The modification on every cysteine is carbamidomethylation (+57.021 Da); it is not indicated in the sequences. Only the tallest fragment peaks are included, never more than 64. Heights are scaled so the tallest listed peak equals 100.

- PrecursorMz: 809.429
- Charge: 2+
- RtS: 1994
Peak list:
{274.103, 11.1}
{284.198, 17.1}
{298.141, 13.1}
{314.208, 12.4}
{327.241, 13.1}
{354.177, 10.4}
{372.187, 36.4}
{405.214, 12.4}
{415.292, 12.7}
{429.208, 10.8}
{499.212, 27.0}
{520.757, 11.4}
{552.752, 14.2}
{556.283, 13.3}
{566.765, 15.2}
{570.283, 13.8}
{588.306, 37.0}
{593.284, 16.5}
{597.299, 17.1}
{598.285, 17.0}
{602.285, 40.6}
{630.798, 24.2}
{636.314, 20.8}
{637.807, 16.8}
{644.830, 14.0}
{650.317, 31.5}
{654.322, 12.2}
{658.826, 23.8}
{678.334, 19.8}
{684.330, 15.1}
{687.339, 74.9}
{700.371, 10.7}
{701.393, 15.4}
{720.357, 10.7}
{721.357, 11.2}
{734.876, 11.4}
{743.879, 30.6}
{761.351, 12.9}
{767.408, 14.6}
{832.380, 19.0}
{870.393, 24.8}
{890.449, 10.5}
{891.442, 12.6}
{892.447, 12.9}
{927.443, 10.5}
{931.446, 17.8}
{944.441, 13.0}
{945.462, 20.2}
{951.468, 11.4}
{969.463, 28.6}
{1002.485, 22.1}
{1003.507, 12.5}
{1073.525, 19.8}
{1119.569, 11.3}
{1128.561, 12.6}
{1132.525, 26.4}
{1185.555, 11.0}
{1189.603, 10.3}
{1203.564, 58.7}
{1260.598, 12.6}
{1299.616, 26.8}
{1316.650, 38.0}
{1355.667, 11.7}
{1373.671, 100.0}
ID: GGKEPGASADVYALGIL, 99%
PTMs: none
Calculated monoisotopic mass: 1616.8410 Da
Explained intensity: 58%
Bond coverage: 10 of 16
Peptide ends: one end was not made by the enzyme
Order taken from the database: G1-E4, P5-A7, A9-D10
Identified fragments: 415.292: y(4) | 372.187: b(4) | 597.299: b(7) | 684.330: b(8) | 870.393: b(10) | 969.463: b(11) | 1132.525: b(12) | 566.765: b(12)^2 | 1203.564: b(13) | 602.285: b(13)^2 | 1316.650: b(14) | 658.826: b(14)^2 | 1373.671: b(15) | 687.339: b(15)^2 | 743.879: b(16)^2 | 284.198: y(3)-H2O | 354.177: b(4)-H2O | 1185.555: b(13)-H2O | 593.284: b(13)-H2O^2 | 1299.616: b(14)-NH3 | 650.317: b(14)-NH3^2 | 1355.667: b(15)-H2O | 678.334: b(15)-H2O^2 | 734.876: b(16)-H2O^2 | 274.103: internal SAD | 405.214: internal YALG | 499.212: internal PGASAD

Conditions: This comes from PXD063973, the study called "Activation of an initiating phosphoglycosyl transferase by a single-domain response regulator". The specimen is from Myxococcus xanthus DK 1622. Proteins were digested with trypsin. The measurements used Orbitrap Exploris 480 as the mass spectrometer and HCD for fragmentation.